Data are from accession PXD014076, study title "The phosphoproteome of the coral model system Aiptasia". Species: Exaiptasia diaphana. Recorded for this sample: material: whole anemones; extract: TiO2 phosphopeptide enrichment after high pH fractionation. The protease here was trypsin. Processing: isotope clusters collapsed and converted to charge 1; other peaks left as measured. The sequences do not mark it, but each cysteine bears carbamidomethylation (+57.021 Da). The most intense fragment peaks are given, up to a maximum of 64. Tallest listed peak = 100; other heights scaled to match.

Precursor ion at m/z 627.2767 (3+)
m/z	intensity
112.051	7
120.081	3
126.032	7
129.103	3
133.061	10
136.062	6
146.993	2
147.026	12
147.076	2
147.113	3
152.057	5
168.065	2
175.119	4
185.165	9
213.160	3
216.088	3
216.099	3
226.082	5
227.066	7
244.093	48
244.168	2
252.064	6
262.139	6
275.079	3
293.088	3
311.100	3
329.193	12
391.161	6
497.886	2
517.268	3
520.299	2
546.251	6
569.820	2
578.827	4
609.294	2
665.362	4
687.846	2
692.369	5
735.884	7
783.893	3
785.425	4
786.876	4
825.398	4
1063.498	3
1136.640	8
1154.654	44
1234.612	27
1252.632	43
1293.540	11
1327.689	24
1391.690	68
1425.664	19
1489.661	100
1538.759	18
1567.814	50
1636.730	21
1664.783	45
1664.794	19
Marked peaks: 175.119 = y1 +R, 329.193 = y3 +PG, 1293.540 = y12, 1489.661 = y14 +PV, 1636.730 = y15 +F, 546.251 = y15^3, 244.093 = b2 +DQ, 391.161 = b3 +F, 1391.690 = y14-H3PO4, 1425.664 = y14-CH4SO, 1538.759 = y15-H3PO4, 226.082 = b2-H2O, 227.066 = b2-NH3, 216.099 = a2, 120.081 = Imm-F
First choice: DQFPVGM(ox)PRPGGES(ph)PGR
Conf.: 90%
Formula: C76H119N24O28PS; Bonds covered: 5 of 16; Protein match: Pre-mRNA polyadenylation factor Fip1 domain-containing protein (A0A913XJD3); Protein positions: 468-484; Residues whose order the peaks leave open: D1-Q2, P4-V5, G6-S14, P15-G16